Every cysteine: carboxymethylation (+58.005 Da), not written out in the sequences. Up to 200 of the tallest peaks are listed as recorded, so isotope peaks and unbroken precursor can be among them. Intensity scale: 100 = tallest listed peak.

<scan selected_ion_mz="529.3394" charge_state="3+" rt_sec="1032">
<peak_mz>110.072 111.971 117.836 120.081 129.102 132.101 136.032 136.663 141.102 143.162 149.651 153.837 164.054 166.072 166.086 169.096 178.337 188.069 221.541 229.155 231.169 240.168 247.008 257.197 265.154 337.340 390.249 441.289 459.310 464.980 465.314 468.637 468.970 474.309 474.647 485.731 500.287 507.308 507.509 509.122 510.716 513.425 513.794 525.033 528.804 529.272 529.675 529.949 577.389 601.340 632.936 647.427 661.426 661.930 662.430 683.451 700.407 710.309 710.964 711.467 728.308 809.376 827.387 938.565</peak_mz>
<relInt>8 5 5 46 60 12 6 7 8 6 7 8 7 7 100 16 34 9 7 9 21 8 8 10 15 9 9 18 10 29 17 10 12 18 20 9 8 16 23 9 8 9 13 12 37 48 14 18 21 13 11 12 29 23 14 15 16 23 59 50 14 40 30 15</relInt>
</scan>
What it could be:
#1 KKIIAEKTKIPAVF (fairly confident)
Formula: C76H132N18O18
Monoisotopic mass: 1584.9967 Da
Protein: Beta-lactoglobulin (LGB, P02754)
Position in protein: 85-98
Neutral mass: 1584.996 Da
Specificity: one end was not made by the enzyme
Residues the ladder does not order: I3-E6, K7-I10, P11-A12
What each peak is: 166.086 y1, 129.102 b2^2, 710.964 b13^2, 711.467 b13^2 iso1, 120.081 F immonium, 661.426 b12^2, 661.930 b12^2 iso1, 577.389 b10^2, 683.451 b6, 265.154 y2, 662.430 b12^2 iso2, 257.197 b2, 240.168 b2-NH3

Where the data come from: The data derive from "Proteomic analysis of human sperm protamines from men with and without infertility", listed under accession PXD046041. The biological source of the sample is Homo sapiens. The sample: material: sperm; extract: acid-extracted protamines, gel bands of protamine 1 and 2. Proteolysis was carried out with chymotrypsin. Mass spectrometer used: Orbitrap Fusion Lumos.